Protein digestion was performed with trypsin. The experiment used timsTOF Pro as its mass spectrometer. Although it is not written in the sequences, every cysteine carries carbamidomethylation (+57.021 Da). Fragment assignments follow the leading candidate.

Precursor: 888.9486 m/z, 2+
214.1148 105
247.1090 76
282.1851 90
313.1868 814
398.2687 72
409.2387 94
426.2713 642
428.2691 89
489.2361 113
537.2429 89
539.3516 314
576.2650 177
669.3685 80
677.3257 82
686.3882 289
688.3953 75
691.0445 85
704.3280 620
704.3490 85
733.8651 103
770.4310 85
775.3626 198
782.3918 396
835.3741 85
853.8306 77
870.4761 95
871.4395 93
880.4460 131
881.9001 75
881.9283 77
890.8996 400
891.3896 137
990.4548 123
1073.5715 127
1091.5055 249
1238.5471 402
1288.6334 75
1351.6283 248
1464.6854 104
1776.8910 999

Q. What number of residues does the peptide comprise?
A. Its length is 17 residues.

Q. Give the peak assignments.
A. y4 489.2361 | y5 576.2650 | y7 704.3280 | y8 775.3626 | y10 990.4548 | y11 1091.5055 | y12 1238.5471 | y13 1351.6283 | y14 1464.6854 | y15++ 782.3918 | b2 214.1148 | b3 313.1868 | b4 426.2713 | b5 539.3516 | b6 686.3882 | b10 1073.5715 | b13 1288.6334 | y11-H2O++ 537.2429 | b4-NH3 409.2387 | b6-NH3 669.3685 | b8-H2O 870.4761 | b8-NH3 871.4395 | parent-NH3++ 880.4460 | parent 1776.8910

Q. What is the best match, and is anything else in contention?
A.
* NVVLIM[Oxidation]TTNAGASDAQR (prob. 99%)